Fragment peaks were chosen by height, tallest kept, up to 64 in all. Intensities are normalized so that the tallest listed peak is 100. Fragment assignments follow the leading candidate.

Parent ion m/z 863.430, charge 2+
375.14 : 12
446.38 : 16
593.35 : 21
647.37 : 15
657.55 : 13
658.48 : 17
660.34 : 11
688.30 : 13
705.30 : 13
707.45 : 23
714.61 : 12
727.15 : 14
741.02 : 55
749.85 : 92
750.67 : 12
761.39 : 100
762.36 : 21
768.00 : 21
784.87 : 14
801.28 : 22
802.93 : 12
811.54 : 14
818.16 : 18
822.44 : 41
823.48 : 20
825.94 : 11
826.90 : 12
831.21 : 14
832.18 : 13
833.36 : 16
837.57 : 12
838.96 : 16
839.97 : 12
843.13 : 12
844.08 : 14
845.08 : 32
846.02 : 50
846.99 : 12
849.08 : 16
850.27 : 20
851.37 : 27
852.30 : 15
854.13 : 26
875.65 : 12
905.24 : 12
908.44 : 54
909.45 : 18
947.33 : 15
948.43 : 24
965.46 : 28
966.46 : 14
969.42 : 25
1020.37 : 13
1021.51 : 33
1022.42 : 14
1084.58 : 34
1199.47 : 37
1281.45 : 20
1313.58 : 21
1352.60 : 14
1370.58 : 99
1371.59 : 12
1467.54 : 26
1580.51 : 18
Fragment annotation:
y7	761.39
y8	908.44
y9	1021.51
y12++	707.45
b7	705.30
b9	965.46
y6-NH3	647.37
b7-NH3	688.30
b8-NH3	801.28
b9-H2O	947.33
b9-NH3	948.43
y7 isotope	762.36
y8 isotope	909.45
b9 isotope	966.46
y9 isotope	1022.42
Rank 1: AAGLDNYLFPVSSM(+15.99)PK
Est. probability: 90%
Elemental formula: C78H120N18O24S; Theoretical neutral mass: 1724.8444 Da; Species: Ceratopteris richardii; Observed mass: 1724.845 Da; Order taken from the database: A1-L4, D5-Y7, P10-K16

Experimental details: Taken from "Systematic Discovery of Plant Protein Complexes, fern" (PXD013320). This one is from Ceratopteris richardii. Recorded for this sample: run type: fraction series; material: frond extract; extract: native extract, size exclusion chromatography. Digested with trypsin. Run on Orbitrap Fusion. Fragment tolerance: 0.5 m/z.